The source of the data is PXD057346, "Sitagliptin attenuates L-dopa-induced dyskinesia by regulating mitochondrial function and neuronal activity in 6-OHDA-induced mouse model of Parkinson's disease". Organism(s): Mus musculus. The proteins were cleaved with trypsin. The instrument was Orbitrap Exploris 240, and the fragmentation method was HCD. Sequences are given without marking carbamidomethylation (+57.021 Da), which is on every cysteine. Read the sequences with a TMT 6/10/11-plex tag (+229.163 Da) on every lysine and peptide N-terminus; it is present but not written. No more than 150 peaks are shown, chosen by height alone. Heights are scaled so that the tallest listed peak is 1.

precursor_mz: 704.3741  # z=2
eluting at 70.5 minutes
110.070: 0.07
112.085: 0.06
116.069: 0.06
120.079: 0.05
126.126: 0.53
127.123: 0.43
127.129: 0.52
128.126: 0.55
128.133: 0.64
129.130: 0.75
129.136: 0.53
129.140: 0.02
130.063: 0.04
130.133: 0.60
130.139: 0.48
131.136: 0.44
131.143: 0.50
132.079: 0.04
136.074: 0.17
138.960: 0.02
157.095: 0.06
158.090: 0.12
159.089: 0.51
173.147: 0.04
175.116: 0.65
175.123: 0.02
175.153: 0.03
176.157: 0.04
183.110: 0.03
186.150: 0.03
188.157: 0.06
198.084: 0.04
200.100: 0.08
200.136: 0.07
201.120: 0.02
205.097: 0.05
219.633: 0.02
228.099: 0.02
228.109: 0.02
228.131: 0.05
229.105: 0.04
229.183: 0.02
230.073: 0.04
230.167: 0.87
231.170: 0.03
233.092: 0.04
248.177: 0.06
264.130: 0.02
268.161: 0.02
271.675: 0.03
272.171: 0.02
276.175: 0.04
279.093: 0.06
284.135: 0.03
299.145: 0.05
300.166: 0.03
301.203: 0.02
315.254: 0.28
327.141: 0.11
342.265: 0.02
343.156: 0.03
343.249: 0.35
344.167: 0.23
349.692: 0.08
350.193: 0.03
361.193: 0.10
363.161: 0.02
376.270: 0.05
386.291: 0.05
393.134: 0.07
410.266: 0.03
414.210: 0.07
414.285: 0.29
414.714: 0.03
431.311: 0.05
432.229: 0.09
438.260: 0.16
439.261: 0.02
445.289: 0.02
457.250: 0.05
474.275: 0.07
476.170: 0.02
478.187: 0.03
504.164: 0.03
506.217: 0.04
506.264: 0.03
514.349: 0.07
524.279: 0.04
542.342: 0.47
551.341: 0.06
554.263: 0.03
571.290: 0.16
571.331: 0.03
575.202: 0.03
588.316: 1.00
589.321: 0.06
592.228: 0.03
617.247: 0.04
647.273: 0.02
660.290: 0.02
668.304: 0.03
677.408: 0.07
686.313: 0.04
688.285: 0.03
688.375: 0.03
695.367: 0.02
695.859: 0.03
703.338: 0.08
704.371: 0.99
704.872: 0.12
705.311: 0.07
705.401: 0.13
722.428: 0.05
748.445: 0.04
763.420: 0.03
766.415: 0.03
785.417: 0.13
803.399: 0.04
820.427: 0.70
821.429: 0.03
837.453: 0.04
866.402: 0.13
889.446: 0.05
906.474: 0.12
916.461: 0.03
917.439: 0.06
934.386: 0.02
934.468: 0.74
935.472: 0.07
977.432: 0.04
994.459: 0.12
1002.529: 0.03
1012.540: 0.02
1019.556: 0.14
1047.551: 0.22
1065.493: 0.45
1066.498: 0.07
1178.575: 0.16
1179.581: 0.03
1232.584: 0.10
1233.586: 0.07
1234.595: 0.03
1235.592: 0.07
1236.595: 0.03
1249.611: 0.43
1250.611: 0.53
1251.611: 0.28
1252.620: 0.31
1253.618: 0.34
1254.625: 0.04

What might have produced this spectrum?
LAQYDNLWR
Conf.: confident
Alternatives: none

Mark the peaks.
112.085 is imm R-NH3, 126.126 is reporter, 127.123 is reporter, 127.129 is reporter, 128.126 is reporter, 128.133 is reporter, 129.130 is reporter, 129.136 is reporter, 129.140 is reporter, 130.133 is reporter, 130.139 is reporter, 131.136 is reporter, 131.143 is reporter, 136.074 is imm Y, 158.090 is y1-NH3, 159.089 is imm W, 175.116 is y1, 200.100 is int. AQ, 200.136 is int. NL-CO, 228.131 is int. NL, 230.073 is int. DN, 230.167 is tag ion, 231.170 is tag ion M+1, 272.171 is int. LW-CO, 279.093 is int. YD, 300.166 is int. LW, 315.254 is a1, 343.156 is int. DNL, 343.249 is b1, 344.167 is y2-NH3, 361.193 is y2, 363.161 is int. AQY, 386.291 is a2, 393.134 is int. YDN, 414.210 is int. NLW, 414.285 is b2, 457.250 is y3-NH3, 474.275 is y3, 478.187 is int. AQYD, 506.217 is int. YDNL, 514.349 is a3, 542.342 is b3, 571.290 is y4-NH3, 588.316 is y4, 589.321 is y4 M+1, 686.313 is y5-NH3, 688.375 is b4-NH3, 695.367 is p-H2O^2, 695.859 is p-NH3^2, 704.371 is p^2, 704.872 is p^2 M+1, 803.399 is b5-NH3, 820.427 is b5, 821.429 is b5 M+1, 866.402 is y6, 906.474 is a6, 916.461 is b6-H2O, 917.439 is b6-NH3, 934.468 is b6, 935.472 is b6 M+1, 977.432 is y7-NH3, 994.459 is y7, 1019.556 is a7, 1047.551 is b7, 1065.493 is y8, 1066.498 is y8 M+1